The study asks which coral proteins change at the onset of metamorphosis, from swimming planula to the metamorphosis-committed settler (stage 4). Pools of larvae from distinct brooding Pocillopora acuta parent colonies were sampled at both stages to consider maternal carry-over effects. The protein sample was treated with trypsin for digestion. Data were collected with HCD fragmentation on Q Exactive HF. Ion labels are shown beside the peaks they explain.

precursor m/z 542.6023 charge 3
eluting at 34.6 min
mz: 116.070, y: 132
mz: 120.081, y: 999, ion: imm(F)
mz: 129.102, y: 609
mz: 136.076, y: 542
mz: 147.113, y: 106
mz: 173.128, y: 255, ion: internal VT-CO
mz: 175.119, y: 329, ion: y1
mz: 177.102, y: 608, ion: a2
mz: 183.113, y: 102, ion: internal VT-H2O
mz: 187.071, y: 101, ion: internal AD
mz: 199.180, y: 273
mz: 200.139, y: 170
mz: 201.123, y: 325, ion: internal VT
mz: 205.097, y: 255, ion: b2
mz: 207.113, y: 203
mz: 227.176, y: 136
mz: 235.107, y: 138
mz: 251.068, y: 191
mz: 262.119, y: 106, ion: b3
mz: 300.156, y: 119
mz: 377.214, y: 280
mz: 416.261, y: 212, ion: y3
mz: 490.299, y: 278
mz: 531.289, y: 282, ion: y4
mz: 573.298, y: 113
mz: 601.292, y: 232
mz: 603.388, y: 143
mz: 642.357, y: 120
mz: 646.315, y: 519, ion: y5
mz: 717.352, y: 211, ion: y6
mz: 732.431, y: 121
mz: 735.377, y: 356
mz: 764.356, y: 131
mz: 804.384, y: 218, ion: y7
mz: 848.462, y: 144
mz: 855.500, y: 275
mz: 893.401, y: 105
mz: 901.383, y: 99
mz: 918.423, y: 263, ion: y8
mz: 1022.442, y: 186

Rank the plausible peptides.
GFGFVTVNSADDIQR, probability 0.99

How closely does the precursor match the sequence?
The calculated m/z equals 542.6021; accordingly, the error equals +0.3 ppm.